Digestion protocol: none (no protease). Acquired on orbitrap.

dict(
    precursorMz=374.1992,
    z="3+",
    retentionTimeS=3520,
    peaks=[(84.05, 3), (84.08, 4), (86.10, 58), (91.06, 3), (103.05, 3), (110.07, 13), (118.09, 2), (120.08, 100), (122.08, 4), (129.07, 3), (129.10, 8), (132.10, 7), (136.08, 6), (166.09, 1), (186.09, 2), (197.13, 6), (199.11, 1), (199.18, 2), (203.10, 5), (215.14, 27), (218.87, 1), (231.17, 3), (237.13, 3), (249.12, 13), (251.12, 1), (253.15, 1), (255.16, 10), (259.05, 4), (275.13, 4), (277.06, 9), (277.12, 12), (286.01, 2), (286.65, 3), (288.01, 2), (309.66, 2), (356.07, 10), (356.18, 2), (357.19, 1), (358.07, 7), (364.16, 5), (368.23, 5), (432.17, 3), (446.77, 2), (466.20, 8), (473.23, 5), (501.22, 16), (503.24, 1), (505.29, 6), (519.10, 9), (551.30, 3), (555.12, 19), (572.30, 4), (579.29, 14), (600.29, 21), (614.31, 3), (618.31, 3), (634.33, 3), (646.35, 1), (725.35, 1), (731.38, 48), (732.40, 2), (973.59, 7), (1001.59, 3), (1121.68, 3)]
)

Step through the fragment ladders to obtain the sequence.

Precursor record: m/z 374.1992 | charge 3+ | neutral mass 1119.576 Da.

y ladder from the C-terminus, baseline water + proton = 19.018:
y1 132.10: +113.08 = L/I
y2 231.17: +99.07 = V
y3 368.23: +137.06 = H
y4 505.29: +137.06 = H
y5 634.33: +129.04 = E
y6 731.38: +97.05 = P
Spacing between the final y ion and MH+: 389.20 = a gap, left open

Result: {389.20}PEHHVL, incomplete where a mass is shown. L stands for leucine or isoleucine, which have the same mass.

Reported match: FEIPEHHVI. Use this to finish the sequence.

389.20 = FEI (calculated 389.195)
Calculated mass 1119.571 Da; observed 1119.576 Da.

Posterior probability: 99%
Peak labels: 84.05 is imm. E-H2O, 86.10 is imm. L/I, 110.07 is imm. H, 120.08 is imm. F, 132.10 is y1, 231.17 is y2, 237.13 is internal HV, 249.12 is a2, 253.15 is y4++, 275.13 is internal HH, 277.12 is b2, 357.19 is y6-H2O++, 364.16 is internal PEH, 368.23 is y3, 501.22 is internal PEHH, 503.24 is internal EHHV, 505.29 is y4, 600.29 is internal PEHHV, 634.33 is y5, 731.38 is y6